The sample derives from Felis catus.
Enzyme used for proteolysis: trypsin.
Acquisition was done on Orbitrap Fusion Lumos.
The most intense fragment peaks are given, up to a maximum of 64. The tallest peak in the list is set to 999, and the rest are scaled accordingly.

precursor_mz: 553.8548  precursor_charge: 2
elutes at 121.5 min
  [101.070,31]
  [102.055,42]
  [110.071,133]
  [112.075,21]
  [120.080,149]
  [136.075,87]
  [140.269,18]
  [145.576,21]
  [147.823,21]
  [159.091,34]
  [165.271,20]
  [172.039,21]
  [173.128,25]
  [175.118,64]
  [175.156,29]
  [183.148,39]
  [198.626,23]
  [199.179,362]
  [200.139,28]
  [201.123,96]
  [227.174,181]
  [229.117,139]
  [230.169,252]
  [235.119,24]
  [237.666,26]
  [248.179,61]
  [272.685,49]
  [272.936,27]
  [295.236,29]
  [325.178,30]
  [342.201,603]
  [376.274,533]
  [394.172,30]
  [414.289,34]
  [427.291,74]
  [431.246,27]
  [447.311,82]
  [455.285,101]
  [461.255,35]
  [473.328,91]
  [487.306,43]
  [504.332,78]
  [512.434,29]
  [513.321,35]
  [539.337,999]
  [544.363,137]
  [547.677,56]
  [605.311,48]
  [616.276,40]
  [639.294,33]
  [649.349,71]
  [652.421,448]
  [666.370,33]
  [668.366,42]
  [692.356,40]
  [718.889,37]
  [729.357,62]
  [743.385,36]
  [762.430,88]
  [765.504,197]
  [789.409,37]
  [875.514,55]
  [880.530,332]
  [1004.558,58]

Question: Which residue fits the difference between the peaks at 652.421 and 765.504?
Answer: The gap amounts to 113.083; the matching residue is leucine or isoleucine (L/I) at residue mass 113.084.

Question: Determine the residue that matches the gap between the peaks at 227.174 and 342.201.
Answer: Gap 115.027: aspartate (D), residue mass 115.027.

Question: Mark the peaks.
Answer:
| m/z | ion |
|---|---|
| 136.075 | imm. Y |
| 199.179 | a2 |
| 201.123 | internal-LD-CO |
| 227.174 | b2 |
| 229.117 | internal-LD |
| 230.169 | cleaved tag |
| 342.201 | b3 |
| 376.274 | y1 |
| 427.291 | a4 |
| 455.285 | b4 |
| 539.337 | y2 |
| 652.421 | y3 |
| 765.504 | y4 |
| 880.530 | y5 |

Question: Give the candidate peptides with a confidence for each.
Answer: LLDLLYK[TMT6plex] (fairly high, 95%)

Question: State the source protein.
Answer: Adenosine deaminase (ADA, A0ABI7YI20), residues 343 to 349.

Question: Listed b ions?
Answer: b2, b3 and b4.